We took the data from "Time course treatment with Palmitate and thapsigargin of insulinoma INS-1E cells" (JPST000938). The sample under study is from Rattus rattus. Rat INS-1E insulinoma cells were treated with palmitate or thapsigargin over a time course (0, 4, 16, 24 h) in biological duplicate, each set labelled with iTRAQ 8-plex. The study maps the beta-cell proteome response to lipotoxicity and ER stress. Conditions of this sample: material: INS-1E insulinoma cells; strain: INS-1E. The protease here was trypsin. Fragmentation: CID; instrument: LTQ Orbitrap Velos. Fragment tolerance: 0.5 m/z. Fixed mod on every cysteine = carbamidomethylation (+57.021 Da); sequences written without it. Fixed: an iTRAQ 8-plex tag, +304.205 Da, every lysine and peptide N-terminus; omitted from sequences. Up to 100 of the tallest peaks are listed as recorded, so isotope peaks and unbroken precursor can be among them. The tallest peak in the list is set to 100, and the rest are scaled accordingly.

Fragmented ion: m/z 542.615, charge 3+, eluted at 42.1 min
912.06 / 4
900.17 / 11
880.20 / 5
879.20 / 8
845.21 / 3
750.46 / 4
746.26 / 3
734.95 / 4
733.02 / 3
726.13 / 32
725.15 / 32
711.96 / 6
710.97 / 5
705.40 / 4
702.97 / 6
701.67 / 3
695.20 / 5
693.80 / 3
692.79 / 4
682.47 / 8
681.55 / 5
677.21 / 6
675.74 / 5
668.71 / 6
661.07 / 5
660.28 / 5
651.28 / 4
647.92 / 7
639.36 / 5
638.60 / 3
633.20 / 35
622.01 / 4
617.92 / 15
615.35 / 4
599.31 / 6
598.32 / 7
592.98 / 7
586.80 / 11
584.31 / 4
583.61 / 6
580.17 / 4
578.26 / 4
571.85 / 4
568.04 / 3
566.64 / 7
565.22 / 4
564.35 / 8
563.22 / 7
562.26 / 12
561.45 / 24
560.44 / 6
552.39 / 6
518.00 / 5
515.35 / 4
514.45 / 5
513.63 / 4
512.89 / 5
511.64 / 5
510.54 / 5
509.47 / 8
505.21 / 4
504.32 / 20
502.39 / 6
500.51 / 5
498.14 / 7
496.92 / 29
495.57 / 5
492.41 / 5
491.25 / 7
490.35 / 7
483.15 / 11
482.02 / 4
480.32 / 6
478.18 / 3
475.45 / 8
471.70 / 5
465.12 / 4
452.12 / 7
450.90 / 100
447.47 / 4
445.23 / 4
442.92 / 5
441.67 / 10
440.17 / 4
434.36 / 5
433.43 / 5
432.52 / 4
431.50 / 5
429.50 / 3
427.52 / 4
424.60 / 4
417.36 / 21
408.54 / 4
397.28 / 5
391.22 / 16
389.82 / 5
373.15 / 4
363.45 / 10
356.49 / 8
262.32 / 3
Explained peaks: y3 = 391.22, y8-18^2+ = 441.67, y8^2+ = 450.90, b6^2+ = 496.92, y4 = 504.32, y4 iso1 = 505.21, b7^2+ = 561.45, y5 = 633.20, b3 or b10^2+ = 726.13, y6 = 746.26, y8 = 900.17
Suggested sequence: EEYPGIEIESR
Posterior probability: 0.99
Molecular formula: C64[13C]7H112N17[15N]O25; Intensity explained: 35%; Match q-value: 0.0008; From protein: Migration and invasion enhancer 1 (Mien1, D3ZSU7); Observed mass: 1624.823 Da; Residues whose order the peaks leave open: E1-Y3, P4-G5, E9-R11